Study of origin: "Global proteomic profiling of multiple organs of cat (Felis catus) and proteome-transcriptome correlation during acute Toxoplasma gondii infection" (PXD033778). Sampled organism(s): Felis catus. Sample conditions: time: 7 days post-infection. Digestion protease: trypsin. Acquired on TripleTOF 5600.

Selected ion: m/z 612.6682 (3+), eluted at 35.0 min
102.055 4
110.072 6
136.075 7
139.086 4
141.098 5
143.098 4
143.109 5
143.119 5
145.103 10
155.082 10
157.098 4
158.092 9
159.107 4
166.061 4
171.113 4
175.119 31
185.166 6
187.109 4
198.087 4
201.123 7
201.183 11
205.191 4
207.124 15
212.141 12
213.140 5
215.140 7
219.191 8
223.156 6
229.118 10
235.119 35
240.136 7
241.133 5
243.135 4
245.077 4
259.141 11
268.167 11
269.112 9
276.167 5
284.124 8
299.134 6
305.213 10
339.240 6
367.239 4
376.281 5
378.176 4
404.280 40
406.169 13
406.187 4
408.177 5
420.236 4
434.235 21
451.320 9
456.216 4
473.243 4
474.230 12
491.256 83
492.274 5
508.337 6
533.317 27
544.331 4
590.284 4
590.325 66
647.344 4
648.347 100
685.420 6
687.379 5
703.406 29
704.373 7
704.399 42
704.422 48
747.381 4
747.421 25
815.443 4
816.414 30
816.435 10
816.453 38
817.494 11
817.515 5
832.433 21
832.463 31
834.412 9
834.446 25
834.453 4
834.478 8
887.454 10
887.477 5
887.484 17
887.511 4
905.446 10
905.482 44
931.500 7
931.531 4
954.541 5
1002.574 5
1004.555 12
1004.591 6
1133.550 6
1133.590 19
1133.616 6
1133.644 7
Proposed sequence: [+304.2054]-VEDVSAVEIVGGTTR (almost certain, 99%)
Molecular formula: C71[13C]7H134N21[15N]O28
Monoisotopic mass: 1834.9943 Da
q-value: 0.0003
Protein match: Heat shock protein 105 kDa (HSPA4L, A0ABI7YCK3)
Protein positions: 353-367
Precursor neutral mass: 1834.983 Da
Annotated peaks: 102.055 = E immonium; 143.119 = internal-AV-CO; 157.098 = internal-VG; 158.092 = y1-NH3; 171.113 = internal-AV; 175.119 = y1; 187.109 = internal-VS; 201.123 = internal-VE-CO; 215.140 = internal-EI-CO; 229.118 = internal-VE; 243.135 = internal-EI; 245.077 = internal-ED; 259.141 = y2-NH3; 276.167 = y2; 305.213 = intact tag; 376.281 = a1; 404.280 = b1; 434.235 = y4; 473.243 = y5-H2O; 474.230 = y5-NH3; 491.256 = y5; 533.317 = b2; 590.325 = y6; 648.347 = b3; 703.406 = y7; 747.421 = b4; 816.435 = b5-H2O; 832.463 = y8; 834.453 = b5; 887.477 = b6-H2O; 905.482 = b6; 931.531 = y9; 1002.574 = y10; 1004.555 = b7; 1133.590 = b8